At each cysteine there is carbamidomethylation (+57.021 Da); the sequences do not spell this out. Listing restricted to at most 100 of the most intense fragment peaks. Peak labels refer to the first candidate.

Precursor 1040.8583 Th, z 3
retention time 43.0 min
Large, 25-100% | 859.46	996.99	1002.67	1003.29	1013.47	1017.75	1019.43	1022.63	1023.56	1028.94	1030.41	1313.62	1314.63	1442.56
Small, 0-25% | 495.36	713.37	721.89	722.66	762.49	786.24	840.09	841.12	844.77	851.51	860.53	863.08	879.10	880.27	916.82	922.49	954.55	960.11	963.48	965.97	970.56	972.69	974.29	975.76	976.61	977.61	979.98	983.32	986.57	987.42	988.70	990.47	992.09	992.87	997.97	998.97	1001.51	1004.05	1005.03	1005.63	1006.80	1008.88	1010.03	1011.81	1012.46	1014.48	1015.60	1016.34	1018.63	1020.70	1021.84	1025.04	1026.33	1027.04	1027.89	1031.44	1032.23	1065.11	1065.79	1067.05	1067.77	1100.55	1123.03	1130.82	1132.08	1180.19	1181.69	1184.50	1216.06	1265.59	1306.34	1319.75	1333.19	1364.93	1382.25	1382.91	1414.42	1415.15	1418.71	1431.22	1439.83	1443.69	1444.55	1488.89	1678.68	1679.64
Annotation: b4 (495.36); y13++ (721.89); b15++ (840.09); y7 (859.46); y7 M+1 (860.53); y16++ (879.10); y26+++ (960.11); y8-NH3 (970.56); b18++ (975.76); y8 (987.42); y19++ (1065.11); b20++ (1067.77); y9 (1100.55); y20++ (1130.82); y21++ or b22++ (1180.19); b23++ (1216.06); b11 (1265.59); y24++ (1313.62); y25++ (1382.25); b26++ (1414.42); b13-NH3 (1418.71); y13 (1442.56); y13 M+1 (1443.69); b15 (1678.68); b15 M+1 (1679.64)
Best candidate: DKNHPAVVMWSVANEPSSALKPAAYYFK
Match probability: 0.99
Alternatives: nothing close
Modifications: none | Chemical formula: C144H214N36O40S | Calculated monoisotopic mass: 3119.5539 Da | Error: -0.3 ppm | Share of listed intensity explained: 23% | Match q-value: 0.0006 | Taxon: Mus musculus | Stretches of unproven order: D1-K2, P5-V8, W10-S11, A13-E15, P16-S18, P22-A23, A24-Y26, F27-K28

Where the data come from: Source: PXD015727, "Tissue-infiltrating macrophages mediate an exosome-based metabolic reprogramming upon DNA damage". The sample material stems from Mus musculus. Conditions of this sample: run type: fraction series; material: bone marrow-derived macrophage conditioned medium; medium: serum-free medium; time: 24 hours culture; extract: SDS-PAGE gel slices, in-gel trypsin digest. enzyme=trypsin. Acquisition instrument: LTQ Orbitrap. Fragment m/z values are accurate only to about 0.5.